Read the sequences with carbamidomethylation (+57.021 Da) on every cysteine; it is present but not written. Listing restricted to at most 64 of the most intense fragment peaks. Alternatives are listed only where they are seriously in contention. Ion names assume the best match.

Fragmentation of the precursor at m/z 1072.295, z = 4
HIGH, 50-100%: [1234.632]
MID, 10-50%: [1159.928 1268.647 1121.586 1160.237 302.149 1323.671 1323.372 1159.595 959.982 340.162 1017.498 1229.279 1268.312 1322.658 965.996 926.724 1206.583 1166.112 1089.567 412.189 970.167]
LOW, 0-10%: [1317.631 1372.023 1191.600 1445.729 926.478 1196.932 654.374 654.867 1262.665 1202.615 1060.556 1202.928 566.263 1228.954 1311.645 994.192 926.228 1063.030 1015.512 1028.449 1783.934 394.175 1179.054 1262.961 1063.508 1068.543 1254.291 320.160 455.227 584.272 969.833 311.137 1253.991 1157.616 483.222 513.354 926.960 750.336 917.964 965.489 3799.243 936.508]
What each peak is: {"302.149": "b3-H2O", "320.160": "b3", "340.162": "internal PQN", "394.175": "internal TFY-H2O", "412.189": "internal TFY", "455.227": "a4", "483.222": "b4", "566.263": "b5-H2O", "584.272": "b5", "959.982": "y15^2", "969.833": "y24^3", "970.167": "y24^3+i", "1017.498": "y16^2", "1121.586": "y29^3", "1157.616": "b31^3", "1159.595": "y30^3", "1159.928": "y30^3+i", "1234.632": "y32^3", "1268.312": "y33^3", "1268.647": "y33^3+i", "1322.658": "y34^3", "1445.729": "y24-NH3^2"}
Shortlist:
1. ATFYTPQNPSSLAPAPLRPLEDREQLYSTILSHQCQR at M+1 (confidence 85%)
Modified residues: only the fixed ones
Bond coverage: 9 of 36
Protein: G-protein-signaling modulator 3 (GPSM3, Q9Y4H4)

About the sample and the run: The sample under study is from Homo sapiens. Proteomic study of a single rheumatoid arthritis patient with inadequate response to DMARDs, sampled before and after 4 months of IL6 receptor inhibition with tocilizumab. Five leukocyte populations (CD14, CD4, CD8, CD19, CD56) were isolated by positive enrichment and profiled, with three replicate runs per population and time point. Sample details: clinical group: rheumatoid arthritis; material: CD14+ monocytes; method: LC-MS/MS Q Exactive. Proteins were digested with trypsin. Ions fragmented via HCD.